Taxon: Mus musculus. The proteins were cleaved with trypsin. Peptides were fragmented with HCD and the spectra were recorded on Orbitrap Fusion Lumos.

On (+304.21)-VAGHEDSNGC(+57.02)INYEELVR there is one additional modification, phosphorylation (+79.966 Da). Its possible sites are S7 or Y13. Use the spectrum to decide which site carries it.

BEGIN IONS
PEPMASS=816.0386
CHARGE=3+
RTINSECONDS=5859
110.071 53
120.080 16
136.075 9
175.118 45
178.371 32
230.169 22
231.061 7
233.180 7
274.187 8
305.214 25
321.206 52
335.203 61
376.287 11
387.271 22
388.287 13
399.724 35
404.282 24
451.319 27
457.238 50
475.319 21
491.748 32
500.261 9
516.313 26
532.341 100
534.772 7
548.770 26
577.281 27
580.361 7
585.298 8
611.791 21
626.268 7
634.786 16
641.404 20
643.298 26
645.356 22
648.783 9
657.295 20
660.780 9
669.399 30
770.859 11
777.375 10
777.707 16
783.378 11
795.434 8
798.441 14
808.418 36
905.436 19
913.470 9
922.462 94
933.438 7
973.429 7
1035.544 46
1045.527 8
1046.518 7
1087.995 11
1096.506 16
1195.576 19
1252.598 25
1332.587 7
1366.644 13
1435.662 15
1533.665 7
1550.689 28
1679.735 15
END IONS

y6 at 808.418, y7 at 922.462 and y8 at 1035.544 can be matched with the modification on S7, but not with it on Y13. The site is S7, and the peptide is written (+304.21)-VAGHEDS(+79.97)NGC(+57.02)INYEELVR.

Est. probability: 0.99
Identified fragments: [(110.071, "imm. H"), (136.075, "imm. Y"), (175.118, "y1"), (274.187, "y2"), (305.214, "intact tag"), (335.203, "b4^2"), (376.287, "a1"), (387.271, "y3"), (399.724, "b5^2"), (404.282, "b1"), (457.238, "b6^2"), (475.319, "b2"), (491.748, "b7-H3PO4^2"), (516.313, "y4"), (532.341, "b3"), (548.770, "b8-H3PO4^2"), (577.281, "b9-H3PO4^2"), (626.268, "b9^2"), (641.404, "a4"), (645.356, "y5"), (657.295, "b10-H3PO4^2"), (669.399, "b4"), (770.859, "b12-H3PO4^2"), (783.378, "prec-H3PO4^3"), (798.441, "b5"), (808.418, "y6"), (905.436, "y7-NH3"), (913.470, "b6"), (922.462, "y7"), (1035.544, "y8"), (1195.576, "y9"), (1252.598, "y10"), (1366.644, "y11"), (1435.662, "y12-H3PO4"), (1550.689, "y13-H3PO4"), (1679.735, "y14-H3PO4")]